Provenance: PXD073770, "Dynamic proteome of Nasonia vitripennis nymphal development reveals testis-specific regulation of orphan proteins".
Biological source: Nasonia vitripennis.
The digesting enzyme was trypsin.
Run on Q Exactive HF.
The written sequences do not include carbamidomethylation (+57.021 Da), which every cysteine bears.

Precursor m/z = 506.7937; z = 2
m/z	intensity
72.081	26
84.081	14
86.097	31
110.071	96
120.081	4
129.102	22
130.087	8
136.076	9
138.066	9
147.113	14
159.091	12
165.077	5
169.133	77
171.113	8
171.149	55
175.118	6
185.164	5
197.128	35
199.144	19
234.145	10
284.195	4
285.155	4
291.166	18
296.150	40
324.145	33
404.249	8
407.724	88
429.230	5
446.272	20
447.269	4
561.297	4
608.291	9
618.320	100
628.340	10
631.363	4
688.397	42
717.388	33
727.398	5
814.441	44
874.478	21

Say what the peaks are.
175.118 [y1] | 446.272 [y4] | 561.297 [y5] | 618.320 [y6] | 717.388 [y7] | 814.441 [y8] | 407.724 [y8^2] | 199.144 [b2] | 171.149 [a2] | 169.133 [internal VP-28] | 197.128 [internal VP] | 72.081 [imm V] | 86.097 [imm L/I]

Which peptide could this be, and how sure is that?
VVPVGDASLR, probability 99%
Probable co-eluting peptide: HWGGGLLGSK/2 at m/z 506.27, with 147.113 [y1] | 234.145 [y2] | 291.166 [y3] | 324.145 [b2] | 404.249 [y4] | 608.291 [b6] | 688.397 [y8] | 874.478 [y9]